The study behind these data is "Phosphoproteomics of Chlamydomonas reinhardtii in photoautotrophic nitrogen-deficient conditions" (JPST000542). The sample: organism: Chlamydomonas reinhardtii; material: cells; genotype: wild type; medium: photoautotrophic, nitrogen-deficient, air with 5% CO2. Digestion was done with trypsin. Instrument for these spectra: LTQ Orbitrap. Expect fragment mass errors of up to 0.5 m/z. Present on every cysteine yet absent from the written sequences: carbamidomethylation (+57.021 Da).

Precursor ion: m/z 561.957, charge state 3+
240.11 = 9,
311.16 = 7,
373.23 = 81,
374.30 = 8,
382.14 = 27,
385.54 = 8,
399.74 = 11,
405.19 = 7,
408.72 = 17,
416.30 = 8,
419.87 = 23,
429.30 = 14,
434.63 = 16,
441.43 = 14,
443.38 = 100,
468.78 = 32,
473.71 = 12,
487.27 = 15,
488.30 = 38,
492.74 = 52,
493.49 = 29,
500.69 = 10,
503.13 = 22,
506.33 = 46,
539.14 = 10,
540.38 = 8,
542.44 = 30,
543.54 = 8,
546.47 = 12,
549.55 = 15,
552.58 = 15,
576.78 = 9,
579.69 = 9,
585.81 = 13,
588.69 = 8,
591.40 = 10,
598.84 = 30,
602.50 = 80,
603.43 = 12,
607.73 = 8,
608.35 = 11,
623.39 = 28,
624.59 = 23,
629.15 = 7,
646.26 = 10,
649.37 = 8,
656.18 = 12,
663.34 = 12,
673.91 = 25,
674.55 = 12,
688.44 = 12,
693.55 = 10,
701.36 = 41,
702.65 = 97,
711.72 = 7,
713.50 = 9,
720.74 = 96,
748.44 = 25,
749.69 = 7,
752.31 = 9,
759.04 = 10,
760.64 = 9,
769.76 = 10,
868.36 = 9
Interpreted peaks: 240.11 [b3-H3PO4] | 416.30 [y4] | 419.87 [y8++] | 443.38 [b9-H3PO4++] | 468.78 [y14+++] | 492.74 [b10-H3PO4++ or b9++] | 503.13 [y5] | 506.33 [y15+++] | 546.47 [y11++] | 585.81 [b12-H3PO4++] | 591.40 [b11++] | 602.50 [y6] | 603.43 [y6 iso1] | 649.37 [b7-H3PO4] | 673.91 [y13++] | 701.36 [y7] | 702.65 [y14++] | 711.72 [b14++] | 720.74 [b15-H3PO4++] | 748.44 [b8-H3PO4] | 759.04 [y15++]
ID: S[+79.9663]IGVRPGVHVVSPGDK (prob. 0.99)
Modified residues: phosphorylation on S1; Formula: C70H119N22O24P; Calculated monoisotopic mass: 1682.8505 Da; Cleavages seen: 10 of 15; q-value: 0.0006; Stretches of unproven order: V4-R5, P6-V8, P13-G14, D15-K16